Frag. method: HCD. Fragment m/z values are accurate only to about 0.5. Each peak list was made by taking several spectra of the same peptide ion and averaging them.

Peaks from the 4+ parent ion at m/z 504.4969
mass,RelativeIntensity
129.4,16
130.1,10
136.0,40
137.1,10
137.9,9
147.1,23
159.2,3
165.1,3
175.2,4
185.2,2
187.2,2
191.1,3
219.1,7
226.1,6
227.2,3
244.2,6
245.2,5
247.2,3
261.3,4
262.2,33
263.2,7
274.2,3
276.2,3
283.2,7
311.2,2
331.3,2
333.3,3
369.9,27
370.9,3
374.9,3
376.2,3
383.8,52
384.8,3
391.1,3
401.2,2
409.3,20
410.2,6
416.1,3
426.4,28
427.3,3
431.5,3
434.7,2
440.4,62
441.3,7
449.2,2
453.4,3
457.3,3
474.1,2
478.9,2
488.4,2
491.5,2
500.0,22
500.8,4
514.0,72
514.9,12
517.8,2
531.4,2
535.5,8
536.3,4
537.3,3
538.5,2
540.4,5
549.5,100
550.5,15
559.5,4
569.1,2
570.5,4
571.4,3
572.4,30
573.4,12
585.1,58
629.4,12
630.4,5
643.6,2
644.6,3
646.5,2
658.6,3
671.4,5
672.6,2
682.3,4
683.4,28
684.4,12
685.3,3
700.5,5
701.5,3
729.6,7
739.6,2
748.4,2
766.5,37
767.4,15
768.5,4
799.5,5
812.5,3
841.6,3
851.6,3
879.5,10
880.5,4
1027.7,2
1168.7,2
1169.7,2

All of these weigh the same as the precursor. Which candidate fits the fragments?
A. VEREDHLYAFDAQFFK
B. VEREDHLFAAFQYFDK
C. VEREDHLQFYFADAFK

Best fit: B

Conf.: secure
Matched peaks: 549.5: b9^2, 514.0: b8^2, 440.4: b7^2, 585.1: b10^2, 383.8: b6^2, 136.0: imm(Y), 766.5: b6, 262.2: y2, 572.4: y4, 683.4: y5-NH3, 147.1: y1, 500.0: precursor-H2O^4, 409.3: y3, 767.4: b6 iso1, 629.4: b5, 684.4: y5-NH3 iso1, 573.4: y4 iso1, 130.1: y1-NH3, 879.5: b7, 410.2: y3 iso1, 244.2: y2-H2O, 630.4: b5 iso1, 880.5: b7 iso1, 748.4: b6-H2O, 1168.7: b10